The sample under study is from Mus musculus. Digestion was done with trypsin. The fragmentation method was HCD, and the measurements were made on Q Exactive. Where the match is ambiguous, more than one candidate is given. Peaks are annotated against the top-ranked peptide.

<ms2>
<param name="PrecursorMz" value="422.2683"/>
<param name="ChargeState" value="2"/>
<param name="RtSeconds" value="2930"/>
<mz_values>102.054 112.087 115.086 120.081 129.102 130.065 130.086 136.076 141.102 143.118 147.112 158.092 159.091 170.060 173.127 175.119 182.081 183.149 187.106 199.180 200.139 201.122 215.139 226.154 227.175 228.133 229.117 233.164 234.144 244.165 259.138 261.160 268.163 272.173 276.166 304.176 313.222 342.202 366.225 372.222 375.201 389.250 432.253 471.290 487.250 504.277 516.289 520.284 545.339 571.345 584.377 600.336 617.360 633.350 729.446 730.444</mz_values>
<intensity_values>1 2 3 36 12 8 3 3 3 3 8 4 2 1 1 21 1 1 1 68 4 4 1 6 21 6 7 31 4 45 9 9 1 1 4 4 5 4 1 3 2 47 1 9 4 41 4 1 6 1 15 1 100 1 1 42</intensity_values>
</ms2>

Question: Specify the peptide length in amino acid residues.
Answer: The peptide has 7 residues.

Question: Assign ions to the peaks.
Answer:
- y1, 175.12
- y2, 276.17
- y3, 389.25
- y4, 504.28
- y5, 617.36
- y6, 730.44
- b2, 227.18
- y1-NH3, 158.09
- y2-NH3, 259.14
- y3-NH3, 372.22
- y4-NH3, 487.25
- y5-NH3, 600.34
- a2, 199.18
- ID-CO internal, 201.12
- LT internal, 215.14
- ID internal, 229.12
- LID internal, 342.20
- Imm-R-NH3, 112.09

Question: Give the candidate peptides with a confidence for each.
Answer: {"ILIDLTR": "99%"}

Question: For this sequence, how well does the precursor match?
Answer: A theoretical m/z of 422.2686 puts the error at -0.6 ppm.

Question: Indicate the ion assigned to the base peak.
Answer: m/z: 617.360 | Ion: y5 | Description: the last 5 residues (IDLTR), charge 1+

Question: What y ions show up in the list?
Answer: y1, y2, y3, y4, y5 and y6.